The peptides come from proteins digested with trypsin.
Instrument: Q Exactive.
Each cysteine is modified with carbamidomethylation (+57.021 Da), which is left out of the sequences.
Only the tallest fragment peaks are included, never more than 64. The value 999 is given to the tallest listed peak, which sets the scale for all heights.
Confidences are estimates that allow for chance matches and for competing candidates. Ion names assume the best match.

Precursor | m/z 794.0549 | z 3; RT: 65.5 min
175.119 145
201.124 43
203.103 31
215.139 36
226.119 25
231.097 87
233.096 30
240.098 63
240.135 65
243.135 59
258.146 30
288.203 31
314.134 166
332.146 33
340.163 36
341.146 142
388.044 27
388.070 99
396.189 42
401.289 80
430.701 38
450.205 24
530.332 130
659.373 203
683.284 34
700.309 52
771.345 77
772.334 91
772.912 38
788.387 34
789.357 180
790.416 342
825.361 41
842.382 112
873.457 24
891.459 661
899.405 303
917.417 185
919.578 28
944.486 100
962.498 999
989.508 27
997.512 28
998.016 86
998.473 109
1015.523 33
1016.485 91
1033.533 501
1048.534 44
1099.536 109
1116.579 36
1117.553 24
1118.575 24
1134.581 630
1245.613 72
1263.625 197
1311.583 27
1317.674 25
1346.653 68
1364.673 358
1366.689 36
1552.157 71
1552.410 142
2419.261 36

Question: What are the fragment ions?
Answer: 175.12 is y(1) +R, 288.20 is y(2) +I, 401.29 is y(3) +I, 530.33 is y(4) +E, 659.37 is y(5) +E, 790.42 is y(6) +M, 891.46 is y(7) +T, 962.50 is y(8) +A, 1033.53 is y(9) +A, 1134.58 is y(10) +T, 1263.63 is y(11) +E, 1364.67 is y(12) +T, 789.36 is b(7), 917.42 is b(9) +AG, 1016.49 is b(10) +V, 873.46 is y(7)-18, 944.49 is y(8)-18, 1015.52 is y(9)-18, 1116.58 is y(10)-18, 1117.55 is y(10)-17, 1245.61 is y(11)-18, 1346.65 is y(12)-18, 240.10 is b(2)-17, 340.16 is b(3)-18, 341.15 is b(3)-17, 700.31 is b(6)-18, 771.35 is b(7)-18, 772.33 is b(7)-17, 842.38 is b(8)-18, 899.41 is b(9)-18, 998.47 is b(10)-18, 788.39 is precursor-17(3+), 201.12 is internal VT, 203.10 is internal TE-28, 215.14 is internal EI-28, 231.10 is internal TE, 233.10 is internal TM, 240.14 is internal GVT-18, 243.14 is internal EI, 258.15 is internal GVT, 314.13 is internal TET-18, 332.15 is internal TET

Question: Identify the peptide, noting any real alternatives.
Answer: QQTMTQAAGVTETAATMEEIIR
Conf.: high

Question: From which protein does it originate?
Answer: Methyl-accepting chemotaxis protein (FUT82_01155, A0AAE6IRK4, Treponema phagedenis), residues 307 to 328; it is shared, with other genes numbering 2.

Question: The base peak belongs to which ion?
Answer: m/z 962.498 represents y(8), namely the last 8 residues (ATMEEIIR), charge 1+.

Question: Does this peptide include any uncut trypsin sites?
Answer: No.

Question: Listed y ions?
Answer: y1, y2, y3, y4, y5, y6, y7, y8, y9, y10, y11 and y12.